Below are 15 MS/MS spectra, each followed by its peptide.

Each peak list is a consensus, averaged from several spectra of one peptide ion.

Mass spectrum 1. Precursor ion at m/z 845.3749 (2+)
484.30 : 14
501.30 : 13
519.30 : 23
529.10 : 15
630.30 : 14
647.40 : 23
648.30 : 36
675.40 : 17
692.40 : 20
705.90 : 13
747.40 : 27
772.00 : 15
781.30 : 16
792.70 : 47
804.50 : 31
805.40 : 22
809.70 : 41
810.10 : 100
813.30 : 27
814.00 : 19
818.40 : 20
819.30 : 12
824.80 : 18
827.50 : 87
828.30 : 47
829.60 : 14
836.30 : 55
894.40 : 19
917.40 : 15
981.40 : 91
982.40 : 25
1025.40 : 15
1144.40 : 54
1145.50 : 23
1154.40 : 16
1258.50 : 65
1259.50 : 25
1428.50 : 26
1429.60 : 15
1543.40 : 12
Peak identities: 519.30 = y4 | 648.30 = y5 | 747.40 = y6 | 894.40 = y7 | 981.40 = y8 | 1144.40 = y9 | 1258.50 = y10 | 772.00 = y13 2+ | 1543.40 = b13 | 501.30 = y4-H2O | 705.90 = y12-H2O 2+ | 529.10 = b5-NH3 | 692.40 = b6-NH3 | 1025.40 = b9-NH3 | 1154.40 = b10-NH3 | 1428.50 = b12 or y12 | 836.30 = prec-H2O 2+ | 982.40 = y8 M+1 | 1145.50 = y9 M+1 | 1259.50 = y10 M+1
Peptide call: FNGLNYSM(ox)VEQEDK, probability 99%

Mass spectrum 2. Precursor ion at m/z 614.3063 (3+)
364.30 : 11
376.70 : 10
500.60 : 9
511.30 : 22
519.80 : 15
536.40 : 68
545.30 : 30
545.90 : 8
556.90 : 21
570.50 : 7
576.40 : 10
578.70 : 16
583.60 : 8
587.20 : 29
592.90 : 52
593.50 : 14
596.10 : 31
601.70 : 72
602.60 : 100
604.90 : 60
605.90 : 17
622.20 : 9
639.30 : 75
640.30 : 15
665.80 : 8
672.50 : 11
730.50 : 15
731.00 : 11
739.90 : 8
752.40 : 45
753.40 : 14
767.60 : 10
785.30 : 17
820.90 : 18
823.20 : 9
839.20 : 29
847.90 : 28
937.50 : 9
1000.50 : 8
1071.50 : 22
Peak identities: 364.30 = y3 | 511.30 = y4 | 639.30 = y5 | 752.40 = y6 | 376.70 = y6 2+ | 823.20 = y7 | 937.50 = y8 | 519.80 = y9 2+ | 576.40 = y10 2+ | 820.90 = y15 2+ | 545.30 = b11 2+ | 601.70 = b12 2+ | 665.80 = b13 2+ | 622.20 = y5-NH3 | 672.50 = b7-H2O | 1000.50 = b10-H2O | 536.40 = b11-H2O 2+ | 592.90 = b12-H2O 2+ | 730.50 = b14-H2O 2+ | 839.20 = b16-H2O 2+ | 640.30 = y5 M+1 | 753.40 = y6 M+1
Peptide call: EAPAHALLTNAIQM(ox)GC(cam)K, probability 99%

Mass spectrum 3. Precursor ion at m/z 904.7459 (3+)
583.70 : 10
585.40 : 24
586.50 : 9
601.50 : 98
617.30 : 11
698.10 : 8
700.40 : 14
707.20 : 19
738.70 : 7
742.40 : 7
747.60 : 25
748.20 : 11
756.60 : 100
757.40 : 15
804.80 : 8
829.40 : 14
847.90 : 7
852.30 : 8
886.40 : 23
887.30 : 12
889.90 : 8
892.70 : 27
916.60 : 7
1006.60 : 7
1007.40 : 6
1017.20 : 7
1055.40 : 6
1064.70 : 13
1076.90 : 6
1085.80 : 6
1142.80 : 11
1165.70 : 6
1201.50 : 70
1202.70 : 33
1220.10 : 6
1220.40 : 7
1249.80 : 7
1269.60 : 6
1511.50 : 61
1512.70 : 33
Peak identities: 585.40 = y5 | 700.40 = y6 | 829.40 = y7 | 916.60 = y8 | 1201.50 = y11 | 601.50 = y11 2+ | 1085.80 = y20 2+ | 1142.80 = y21 2+ | 1249.80 = y23 2+ | 707.20 = b13 2+ | 1511.50 = b14 | 756.60 = b14 2+ | 804.80 = b15 2+ | 1064.70 = b20 2+ | 1220.40 = b23 2+ | 1269.60 = b24 2+ | 747.60 = b14-H2O 2+ | 889.90 = b17-H2O 2+ | 1055.40 = b20-H2O 2+ | 586.50 = y5 M+1 | 1202.70 = y11 M+1 | 1512.70 = b14 M+1
Peptide call: DVTLNSDEAHSENVPSTSEDPDVVR, probability 99%

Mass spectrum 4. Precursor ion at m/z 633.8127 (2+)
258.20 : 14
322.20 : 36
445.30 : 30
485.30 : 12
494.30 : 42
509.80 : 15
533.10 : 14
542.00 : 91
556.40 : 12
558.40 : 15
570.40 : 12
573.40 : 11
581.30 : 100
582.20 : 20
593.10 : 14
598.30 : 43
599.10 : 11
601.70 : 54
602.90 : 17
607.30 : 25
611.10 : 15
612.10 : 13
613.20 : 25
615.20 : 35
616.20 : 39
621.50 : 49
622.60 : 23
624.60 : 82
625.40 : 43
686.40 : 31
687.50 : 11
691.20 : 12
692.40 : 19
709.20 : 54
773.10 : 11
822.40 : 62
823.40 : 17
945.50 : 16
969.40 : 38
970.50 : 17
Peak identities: 322.20 = y2 | 494.30 = y4 | 581.30 = y5 | 709.20 = y6 | 822.40 = y7 | 969.40 = y8 | 485.30 = y8 2+ | 542.00 = y9 2+ | 445.30 = b4 | 558.40 = b5 | 686.40 = b6 | 945.50 = b9 | 624.60 = prec-H2O 2+ | 582.20 = y5 M+1 | 687.50 = b6 M+1 | 823.40 = y7 M+1 | 970.50 = y8 M+1
Peptide call: IAIM(ox)LQSGDM(ox)R, probability 99%

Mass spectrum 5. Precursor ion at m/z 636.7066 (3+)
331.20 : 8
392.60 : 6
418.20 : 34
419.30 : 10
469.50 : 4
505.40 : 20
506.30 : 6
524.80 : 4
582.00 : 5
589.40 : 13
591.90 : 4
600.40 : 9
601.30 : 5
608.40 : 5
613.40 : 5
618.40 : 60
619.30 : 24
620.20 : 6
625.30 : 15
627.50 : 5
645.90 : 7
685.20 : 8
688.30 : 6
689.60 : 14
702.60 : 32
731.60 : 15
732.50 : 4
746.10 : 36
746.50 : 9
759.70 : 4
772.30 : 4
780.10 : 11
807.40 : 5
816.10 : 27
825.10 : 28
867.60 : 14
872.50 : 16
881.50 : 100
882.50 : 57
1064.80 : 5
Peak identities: 331.20 = y3 | 418.20 = y4 | 505.40 = y5 | 618.40 = y6 | 731.60 = y7 | 608.40 = y11 2+ | 1064.80 = b9 | 589.40 = b10 2+ | 645.90 = b11 2+ | 702.60 = b12 2+ | 746.10 = b13 2+ | 825.10 = b15 2+ | 881.50 = b16 2+ | 600.40 = y6-H2O | 816.10 = b15-H2O 2+ | 872.50 = b16-H2O 2+ | 419.30 = y4 M+1 | 506.30 = y5 M+1 | 619.30 = y6 M+1 | 732.50 = y7 M+1
Peptide call: IHSIIEEIELLLSSAIK, probability 99%

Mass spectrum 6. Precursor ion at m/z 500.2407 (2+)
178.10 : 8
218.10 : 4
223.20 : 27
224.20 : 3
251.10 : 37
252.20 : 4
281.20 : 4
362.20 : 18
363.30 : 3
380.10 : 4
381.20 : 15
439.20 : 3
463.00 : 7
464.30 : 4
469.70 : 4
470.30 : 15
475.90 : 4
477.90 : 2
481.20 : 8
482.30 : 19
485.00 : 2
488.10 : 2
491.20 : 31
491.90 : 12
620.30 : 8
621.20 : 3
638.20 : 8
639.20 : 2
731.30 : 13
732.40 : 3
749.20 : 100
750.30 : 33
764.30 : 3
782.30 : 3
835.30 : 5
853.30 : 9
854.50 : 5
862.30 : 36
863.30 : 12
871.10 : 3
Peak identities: 218.10 = y2 | 362.20 = y4 | 749.20 = y7 | 862.30 = y8 | 251.10 = b2 | 380.10 = b3 | 638.20 = b5 | 782.30 = b7 | 853.30 = b8 | 731.30 = y7-H2O | 764.30 = b7-H2O | 835.30 = b8-H2O | 223.20 = a2 | 481.20 = a4 | 363.30 = y4 M+1 | 639.20 = b5 M+1 | 732.40 = y7-H2O M+1 | 750.30 = y7 M+1 | 863.30 = y8 M+1
Peptide call: HIEEEGSAK, probability 99%

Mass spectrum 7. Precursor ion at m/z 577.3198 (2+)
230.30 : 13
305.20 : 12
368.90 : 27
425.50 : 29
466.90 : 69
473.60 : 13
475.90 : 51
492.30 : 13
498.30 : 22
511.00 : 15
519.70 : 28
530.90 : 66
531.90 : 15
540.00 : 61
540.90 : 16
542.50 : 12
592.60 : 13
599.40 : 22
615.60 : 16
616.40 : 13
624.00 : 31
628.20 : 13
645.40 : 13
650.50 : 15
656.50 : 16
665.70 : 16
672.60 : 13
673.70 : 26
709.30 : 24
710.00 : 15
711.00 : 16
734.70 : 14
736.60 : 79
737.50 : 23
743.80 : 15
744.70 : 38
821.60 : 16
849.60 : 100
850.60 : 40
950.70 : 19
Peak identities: 305.20 = y3 | 656.50 = y6 | 498.30 = b4 | 599.40 = b5 | 736.60 = b6 | 849.60 = b7 | 425.50 = b7 2+ | 950.70 = b8 | 475.90 = b8 2+ | 540.00 = b9 2+ | 737.50 = b6 M+1 | 850.60 = b7 M+1
Peptide call: DRILTHITQG, probability 99%

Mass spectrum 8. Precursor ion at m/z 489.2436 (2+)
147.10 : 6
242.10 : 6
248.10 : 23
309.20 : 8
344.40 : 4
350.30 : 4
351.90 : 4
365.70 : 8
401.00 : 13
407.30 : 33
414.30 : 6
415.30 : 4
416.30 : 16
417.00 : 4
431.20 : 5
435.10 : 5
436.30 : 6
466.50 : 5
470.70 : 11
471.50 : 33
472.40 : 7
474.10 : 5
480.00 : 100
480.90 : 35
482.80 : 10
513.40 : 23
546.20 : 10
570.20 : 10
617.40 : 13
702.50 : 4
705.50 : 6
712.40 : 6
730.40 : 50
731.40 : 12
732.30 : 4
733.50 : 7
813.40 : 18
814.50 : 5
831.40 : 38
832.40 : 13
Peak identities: 147.10 = y1 | 248.10 = y2 | 431.20 = b4 | 546.20 = b5 | 617.40 = b6 | 309.20 = b6 2+ | 730.40 = b7 | 365.70 = b7 2+ | 831.40 = b8 | 416.30 = b8 2+ | 414.30 = y4-H2O | 712.40 = b7-H2O | 813.40 = b8-H2O | 480.00 = prec-H2O 2+ | 731.40 = b7 M+1 | 814.50 = b8-H2O M+1 | 832.40 = b8 M+1
Peptide call: HGVHDALTQ, probability 99%

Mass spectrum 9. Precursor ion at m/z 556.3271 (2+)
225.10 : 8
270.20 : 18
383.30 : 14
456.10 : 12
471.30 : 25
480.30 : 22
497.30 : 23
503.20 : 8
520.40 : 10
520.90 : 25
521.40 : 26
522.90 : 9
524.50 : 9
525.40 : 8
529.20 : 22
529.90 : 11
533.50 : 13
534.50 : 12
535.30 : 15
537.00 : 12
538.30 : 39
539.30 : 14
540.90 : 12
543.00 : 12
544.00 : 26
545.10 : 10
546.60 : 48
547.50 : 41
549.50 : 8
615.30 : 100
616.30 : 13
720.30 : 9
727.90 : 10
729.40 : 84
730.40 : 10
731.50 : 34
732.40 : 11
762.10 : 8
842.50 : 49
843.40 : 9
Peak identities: 615.30 = y6 | 729.40 = y7 | 842.50 = y8 | 471.30 = y9 2+ | 270.20 = b3 | 383.30 = b4 | 497.30 = b5 | 480.30 = b5-NH3 | 616.30 = y6 M+1 | 730.40 = y7 M+1 | 843.40 = y8 M+1
Peptide call: GLVLNPNASVK, probability 90%

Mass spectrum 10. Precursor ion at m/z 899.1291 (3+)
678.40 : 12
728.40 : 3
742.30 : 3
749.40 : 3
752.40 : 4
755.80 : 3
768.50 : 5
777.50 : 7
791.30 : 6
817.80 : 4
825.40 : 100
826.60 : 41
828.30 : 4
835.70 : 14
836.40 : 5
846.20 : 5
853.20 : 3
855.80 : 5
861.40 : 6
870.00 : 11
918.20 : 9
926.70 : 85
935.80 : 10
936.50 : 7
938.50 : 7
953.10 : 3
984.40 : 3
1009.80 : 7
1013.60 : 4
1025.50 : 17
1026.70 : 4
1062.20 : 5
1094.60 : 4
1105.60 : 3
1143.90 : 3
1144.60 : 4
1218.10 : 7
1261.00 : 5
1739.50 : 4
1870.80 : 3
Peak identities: 728.40 = y6 | 825.40 = y7 | 938.50 = y8 | 1025.50 = y9 | 953.10 = y17 2+ | 678.40 = b7 | 791.30 = b8 | 1105.60 = b11 | 835.70 = b16 2+ | 1870.80 = b18 | 935.80 = b18 2+ | 984.40 = b19 2+ | 1094.60 = b21 2+ | 1218.10 = b23 2+ | 777.50 = b15-H2O 2+ | 926.70 = b18-H2O 2+ | 826.60 = y7 M+1 | 1026.70 = y9 M+1
Peptide call: AAPNPNILLNSDYTSVSIPGYVFSR, probability 90%

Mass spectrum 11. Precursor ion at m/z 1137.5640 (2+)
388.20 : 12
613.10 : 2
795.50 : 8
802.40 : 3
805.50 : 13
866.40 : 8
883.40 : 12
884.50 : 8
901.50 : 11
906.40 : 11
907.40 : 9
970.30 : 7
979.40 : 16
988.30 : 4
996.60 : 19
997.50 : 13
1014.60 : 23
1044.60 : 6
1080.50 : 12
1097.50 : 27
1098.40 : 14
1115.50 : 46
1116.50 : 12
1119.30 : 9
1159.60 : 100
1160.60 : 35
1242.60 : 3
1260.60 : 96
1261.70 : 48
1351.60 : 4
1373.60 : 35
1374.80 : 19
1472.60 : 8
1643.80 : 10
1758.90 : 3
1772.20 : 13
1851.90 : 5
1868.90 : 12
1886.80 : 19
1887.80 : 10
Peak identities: 388.20 = y4 | 805.50 = y9 | 906.40 = y10 | 1159.60 = y13 | 1260.60 = y14 | 1373.60 = y15 | 1472.60 = y16 | 1643.80 = y18 | 802.40 = b10 | 901.50 = b11 | 1014.60 = b12 | 1115.50 = b13 | 1758.90 = b20 | 1886.80 = b22 | 988.30 = y11-NH3 | 1044.60 = y12-H2O | 1242.60 = y14-H2O | 613.10 = b8-H2O | 883.40 = b11-H2O | 996.60 = b12-H2O | 1097.50 = b13-H2O | 1351.60 = b16-NH3 | 1868.90 = b22-H2O | 1098.40 = b13-H2O M+1 | 1116.50 = b13 M+1 | 1160.60 = y13 M+1 | 1261.70 = y14 M+1 | 1887.80 = b22 M+1
Peptide call: ASSGEAGAGNVITPGVTSTTGAPSGK, probability 90%

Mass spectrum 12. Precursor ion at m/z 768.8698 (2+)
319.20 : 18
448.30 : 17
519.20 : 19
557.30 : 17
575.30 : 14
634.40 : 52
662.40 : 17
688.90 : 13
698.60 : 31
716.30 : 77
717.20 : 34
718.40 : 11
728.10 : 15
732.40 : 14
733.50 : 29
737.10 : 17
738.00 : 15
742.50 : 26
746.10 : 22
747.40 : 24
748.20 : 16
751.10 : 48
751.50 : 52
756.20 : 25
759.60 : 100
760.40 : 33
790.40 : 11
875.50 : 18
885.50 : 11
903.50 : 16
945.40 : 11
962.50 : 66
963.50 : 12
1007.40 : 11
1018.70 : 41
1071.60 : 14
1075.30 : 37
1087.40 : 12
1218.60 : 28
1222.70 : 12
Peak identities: 319.20 = y3 | 448.30 = y4 | 519.20 = y5 | 634.40 = y6 | 747.40 = y7 | 875.50 = y8 | 962.50 = y9 | 1222.70 = y11 | 733.50 = y14 2+ | 575.30 = b6 | 662.40 = b7 | 790.40 = b8 | 903.50 = b9 | 1018.70 = b10 | 1218.60 = b12 | 945.40 = y9-NH3 | 688.90 = y13-H2O 2+ | 557.30 = b6-H2O | 885.50 = b9-H2O | 1071.60 = b11-H2O | 759.60 = prec-H2O 2+ | 963.50 = y9 M+1
Peptide call: AAATM(ox)LSQLDAEGSR, probability 99%

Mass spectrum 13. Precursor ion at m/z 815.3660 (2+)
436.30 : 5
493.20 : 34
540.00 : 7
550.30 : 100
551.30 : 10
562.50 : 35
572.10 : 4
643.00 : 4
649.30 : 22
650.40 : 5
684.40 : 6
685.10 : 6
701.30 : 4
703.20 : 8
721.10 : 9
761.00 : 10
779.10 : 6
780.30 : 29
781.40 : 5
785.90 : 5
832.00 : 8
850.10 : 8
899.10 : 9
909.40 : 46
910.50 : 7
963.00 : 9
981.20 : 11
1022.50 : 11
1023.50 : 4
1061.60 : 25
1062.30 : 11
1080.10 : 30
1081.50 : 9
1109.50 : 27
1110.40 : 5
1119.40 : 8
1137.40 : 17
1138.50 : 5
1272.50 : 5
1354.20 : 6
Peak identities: 436.30 = y3 | 493.20 = y4 | 550.30 = y5 | 649.30 = y6 | 780.30 = y7 | 909.40 = y8 | 1022.50 = y9 | 1109.50 = y10 | 1272.50 = y11 | 721.10 = b6 | 981.20 = b8 | 1137.40 = b10 | 684.40 = y12-H2O 2+ | 703.20 = b6-H2O | 1062.30 = b9-H2O | 1119.40 = b10-H2O | 551.30 = y5 M+1 | 650.40 = y6 M+1 | 781.40 = y7 M+1 | 910.50 = y8 M+1 | 1023.50 = y9 M+1 | 1110.40 = y10 M+1 | 1138.50 = b10 M+1
Peptide call: EDLYSIEMVGGC(cam)TR, probability 99%

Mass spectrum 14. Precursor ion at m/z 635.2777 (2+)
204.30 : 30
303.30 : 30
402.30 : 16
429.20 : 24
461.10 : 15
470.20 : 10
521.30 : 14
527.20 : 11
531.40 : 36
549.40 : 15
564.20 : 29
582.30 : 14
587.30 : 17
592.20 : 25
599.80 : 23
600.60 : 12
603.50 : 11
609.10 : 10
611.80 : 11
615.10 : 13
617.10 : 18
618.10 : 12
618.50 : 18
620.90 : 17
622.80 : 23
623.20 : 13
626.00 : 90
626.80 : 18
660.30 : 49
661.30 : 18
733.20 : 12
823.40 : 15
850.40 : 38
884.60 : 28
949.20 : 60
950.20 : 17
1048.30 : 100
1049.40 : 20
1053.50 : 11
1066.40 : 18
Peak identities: 204.30 = y2 | 303.30 = y3 | 402.30 = y4 | 531.40 = y5 | 660.30 = y6 | 823.40 = y7 | 1053.50 = y9 | 527.20 = y9 2+ | 1066.40 = b9 | 429.20 = b4-H2O | 592.20 = b5-H2O | 850.40 = b7-H2O | 626.00 = prec-H2O 2+ | 661.30 = y6 M+1
Peptide call: ESDDYEEVVGK, probability 99%

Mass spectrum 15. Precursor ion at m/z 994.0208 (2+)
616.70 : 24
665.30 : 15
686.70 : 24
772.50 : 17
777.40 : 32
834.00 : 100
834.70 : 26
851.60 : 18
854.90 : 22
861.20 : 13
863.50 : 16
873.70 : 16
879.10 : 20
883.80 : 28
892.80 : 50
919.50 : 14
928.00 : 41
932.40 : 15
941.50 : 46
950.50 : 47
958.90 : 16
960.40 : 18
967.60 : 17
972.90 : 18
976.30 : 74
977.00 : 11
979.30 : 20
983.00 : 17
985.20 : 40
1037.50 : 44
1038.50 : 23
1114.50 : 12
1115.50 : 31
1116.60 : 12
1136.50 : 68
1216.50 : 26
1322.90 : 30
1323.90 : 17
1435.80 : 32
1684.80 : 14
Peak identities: 863.50 = y8 | 950.50 = y9 | 1037.50 = y10 | 1136.50 = y11 | 1322.90 = y13 | 1435.80 = y14 | 665.30 = b6 | 851.60 = b8 | 892.80 = b17 2+ | 932.40 = b9-H2O or y9-H2O | 985.20 = prec-H2O 2+ | 1038.50 = y10 M+1 | 1323.90 = y13 M+1
Peptide call: HTEAILSVVSSTLTENTGK, probability 90%

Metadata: The biological source of the sample is Schizosaccharomyces pombe. MS/MS fragmentation: CID. Fragment masses are of low resolution, good to about 0.5 m/z.